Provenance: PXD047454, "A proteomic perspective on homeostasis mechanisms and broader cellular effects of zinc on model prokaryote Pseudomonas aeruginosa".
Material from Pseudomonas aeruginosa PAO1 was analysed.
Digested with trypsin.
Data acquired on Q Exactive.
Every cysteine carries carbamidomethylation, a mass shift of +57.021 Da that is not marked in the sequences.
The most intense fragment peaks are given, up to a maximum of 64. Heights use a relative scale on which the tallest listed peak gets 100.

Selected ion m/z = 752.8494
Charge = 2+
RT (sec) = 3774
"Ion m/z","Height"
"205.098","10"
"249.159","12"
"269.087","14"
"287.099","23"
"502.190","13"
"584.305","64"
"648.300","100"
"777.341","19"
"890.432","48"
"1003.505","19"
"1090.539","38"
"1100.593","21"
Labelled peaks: 648.300 [y6], 777.341 [y7 +E], 890.432 [y8 +I], 1003.505 [y9 +L], 1090.539 [y10 +S], 287.099 [b3 +DGN], 502.190 [b5 +QS], 584.305 [y6-CH4SO], 269.087 [b3-H2O]
Proposed sequence: DGNQSLIEPM[Oxidation]DAAK
How sure: 90%
Other contenders: nothing close
Modifications: oxidation on M10 | Explained intensity: 89% | Backbone bonds with an ion: 6 of 13 | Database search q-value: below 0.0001 | Source protein: 2-isopropylmalate synthase (leuA, Q9HXK5) | Protein's organism: Pseudomonas aeruginosa | Measured neutral mass: 1503.684 Da